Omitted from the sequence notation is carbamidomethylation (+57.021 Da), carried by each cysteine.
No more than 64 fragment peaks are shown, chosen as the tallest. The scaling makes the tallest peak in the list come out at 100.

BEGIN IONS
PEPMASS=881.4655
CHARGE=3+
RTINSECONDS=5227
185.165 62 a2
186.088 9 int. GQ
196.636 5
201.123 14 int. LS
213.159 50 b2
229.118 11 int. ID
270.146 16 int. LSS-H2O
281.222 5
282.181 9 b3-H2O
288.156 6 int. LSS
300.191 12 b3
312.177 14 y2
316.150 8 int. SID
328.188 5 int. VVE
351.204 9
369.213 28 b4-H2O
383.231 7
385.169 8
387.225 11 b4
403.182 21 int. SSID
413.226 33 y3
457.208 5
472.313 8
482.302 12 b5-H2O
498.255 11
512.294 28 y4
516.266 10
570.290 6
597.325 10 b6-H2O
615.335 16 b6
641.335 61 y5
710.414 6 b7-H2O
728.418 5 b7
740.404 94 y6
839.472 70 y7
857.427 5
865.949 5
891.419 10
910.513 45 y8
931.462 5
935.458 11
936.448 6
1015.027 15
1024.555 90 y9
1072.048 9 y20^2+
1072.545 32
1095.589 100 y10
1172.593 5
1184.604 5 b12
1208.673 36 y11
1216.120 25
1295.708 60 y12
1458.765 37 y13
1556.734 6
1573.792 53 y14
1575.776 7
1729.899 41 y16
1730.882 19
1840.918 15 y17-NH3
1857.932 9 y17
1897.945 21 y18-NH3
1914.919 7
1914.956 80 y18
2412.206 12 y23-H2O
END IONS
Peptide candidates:
1) VLSSIDLGQGVDYSLANAVVEVTHR, probability 99%
Precursor mass error: +1.3 ppm
Protein match: Replication factor A protein 3 (SMACR_07030, A0A8S8ZXG0)
Species: Sordaria macrospora

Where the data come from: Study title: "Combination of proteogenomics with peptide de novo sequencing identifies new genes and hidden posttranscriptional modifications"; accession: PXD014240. The sample comes from Sordaria macrospora. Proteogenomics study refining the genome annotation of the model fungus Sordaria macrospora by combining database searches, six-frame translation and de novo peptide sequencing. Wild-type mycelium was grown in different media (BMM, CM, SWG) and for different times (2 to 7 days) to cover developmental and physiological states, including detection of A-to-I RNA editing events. Conditions of this sample: strain: R19027 (wild type); genotype: wild type; genome: PRJNA391581; material: mycelium; time: 7 days; medium: BMM liquid medium; method: trypsin digestion, pH 8. Protease used: trypsin.